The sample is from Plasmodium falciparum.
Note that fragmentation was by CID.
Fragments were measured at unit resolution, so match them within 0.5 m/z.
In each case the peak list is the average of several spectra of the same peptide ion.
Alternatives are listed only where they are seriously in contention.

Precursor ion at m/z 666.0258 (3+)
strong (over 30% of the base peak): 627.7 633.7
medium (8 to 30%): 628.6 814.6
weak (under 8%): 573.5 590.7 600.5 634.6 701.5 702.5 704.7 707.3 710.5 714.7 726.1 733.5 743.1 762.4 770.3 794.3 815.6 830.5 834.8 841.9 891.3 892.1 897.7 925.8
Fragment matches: 633.7 -> precursor-H3PO4^3; 701.5 -> y6; 702.5 -> y6 M+1; 707.3 -> b13-H3PO4^2; 814.6 -> y7; 815.6 -> y7 M+1; 891.3 -> y15^2; 897.7 -> y8-H3PO4; 925.8 -> b16^2
Leading candidate: NTNKKPFGNT[+79.9663]LTNILLK
Confidence in the match: 80%
Also possible: NTNKKPFGNTLT[+79.9663]NILLK - 10%; NT[+79.9663]NKKPFGNTLTNILLK - 5%